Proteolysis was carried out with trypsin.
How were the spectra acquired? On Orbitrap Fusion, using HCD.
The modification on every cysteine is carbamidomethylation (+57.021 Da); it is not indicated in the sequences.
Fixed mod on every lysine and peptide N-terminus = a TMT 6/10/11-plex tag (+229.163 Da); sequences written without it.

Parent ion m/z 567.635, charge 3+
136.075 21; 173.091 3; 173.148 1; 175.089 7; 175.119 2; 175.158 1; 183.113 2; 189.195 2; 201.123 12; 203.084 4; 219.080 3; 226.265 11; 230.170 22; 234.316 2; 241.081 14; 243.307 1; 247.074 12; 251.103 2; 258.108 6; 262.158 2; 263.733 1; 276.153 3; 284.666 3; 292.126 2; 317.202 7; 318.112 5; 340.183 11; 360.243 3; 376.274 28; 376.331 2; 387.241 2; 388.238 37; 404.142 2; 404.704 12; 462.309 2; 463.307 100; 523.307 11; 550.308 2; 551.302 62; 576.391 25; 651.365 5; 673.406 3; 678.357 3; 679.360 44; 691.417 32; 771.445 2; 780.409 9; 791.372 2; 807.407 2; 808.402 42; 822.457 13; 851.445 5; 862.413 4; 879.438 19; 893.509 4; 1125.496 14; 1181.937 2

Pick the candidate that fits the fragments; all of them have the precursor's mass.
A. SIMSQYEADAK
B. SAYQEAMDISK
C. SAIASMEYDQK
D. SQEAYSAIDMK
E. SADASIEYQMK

The answer is B.

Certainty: 0.99
Labelled peaks: 136.075 [immonium Y], 175.089 [int. AM-CO], 183.113 [int. IS-H2O], 201.123 [int. IS], 203.084 [int. AM], 219.080 [int. MD-CO], 230.170 [intact tag], 247.074 [int. MD], 258.108 [int. QE], 292.126 [int. YQ], 317.202 [b1], 318.112 [int. AMD], 360.243 [a2], 376.274 [y1], 388.238 [b2], 463.307 [y2], 523.307 [a3], 551.302 [b3], 576.391 [y3], 651.365 [a4], 673.406 [y4-H2O], 679.360 [b4], 691.417 [y4], 780.409 [a5], 791.372 [b5-NH3], 808.402 [b5], 822.457 [y5], 851.445 [a6], 862.413 [b6-NH3], 879.438 [b6], 1125.496 [b8]